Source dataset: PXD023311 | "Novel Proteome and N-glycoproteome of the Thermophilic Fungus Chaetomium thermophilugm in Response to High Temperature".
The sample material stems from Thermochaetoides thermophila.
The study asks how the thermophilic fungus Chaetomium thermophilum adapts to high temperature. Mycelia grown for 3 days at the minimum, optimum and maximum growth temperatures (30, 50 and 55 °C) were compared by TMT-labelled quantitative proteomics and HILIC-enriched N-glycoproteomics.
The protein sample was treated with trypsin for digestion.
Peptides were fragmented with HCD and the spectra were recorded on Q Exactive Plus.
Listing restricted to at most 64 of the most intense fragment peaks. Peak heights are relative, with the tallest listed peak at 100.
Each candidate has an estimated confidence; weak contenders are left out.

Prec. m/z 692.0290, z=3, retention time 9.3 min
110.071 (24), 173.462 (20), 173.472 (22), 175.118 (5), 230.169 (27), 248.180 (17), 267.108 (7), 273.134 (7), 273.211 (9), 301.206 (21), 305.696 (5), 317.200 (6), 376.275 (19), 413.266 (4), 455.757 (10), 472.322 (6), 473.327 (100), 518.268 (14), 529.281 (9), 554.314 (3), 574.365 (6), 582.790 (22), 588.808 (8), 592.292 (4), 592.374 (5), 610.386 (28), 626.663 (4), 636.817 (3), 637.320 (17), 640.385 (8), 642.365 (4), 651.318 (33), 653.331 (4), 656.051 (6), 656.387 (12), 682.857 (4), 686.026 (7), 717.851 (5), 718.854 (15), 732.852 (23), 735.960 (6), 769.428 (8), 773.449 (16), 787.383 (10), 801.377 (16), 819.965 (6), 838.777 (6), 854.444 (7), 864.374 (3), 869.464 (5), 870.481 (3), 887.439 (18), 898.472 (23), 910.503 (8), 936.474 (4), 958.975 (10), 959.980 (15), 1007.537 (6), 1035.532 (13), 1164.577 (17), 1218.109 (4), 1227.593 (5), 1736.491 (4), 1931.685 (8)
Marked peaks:
376.275  y1
473.327  y2
610.386  y3
305.696  y3(2+)
773.449  y4
910.503  y5
455.757  y5(2+)
588.808  y7(2+)
653.331  y8(2+)
717.851  y9(2+)
887.439  y12(2+)
301.206  b1
640.385  b4
769.428  b5
898.472  b6
1035.532  b7
518.268  b7(2+)
1164.577  b8
582.790  b8(2+)
651.318  b9(2+)
732.852  b10(2+)
801.377  b11(2+)
592.374  y3-H2O
273.211  a1
870.481  a6
1007.537  a7
686.026  parent-H2O(3+)
267.108  int(EH)
110.071  Imm-H
230.169  tag ion
Potential peptides: {"[+229.1629]-APIEEEHEHYHPK[+229.1629]": 0.99}
Elemental formula: C88[13C]8H142N22[15N]2O27
Monoisotopic mass: 2073.0685 Da
Mass error: -1.6 ppm
Intensity explained: 66%
Cleavages seen: 10 of 12
Source protein: NADH-ubiquinone oxidoreductase-like protein (CTHT_0016630, G0S2B3)
Taxon: Chaetomium thermophilum
Precursor neutral mass: 2073.065 Da
Stretches of unproven order: P2-E4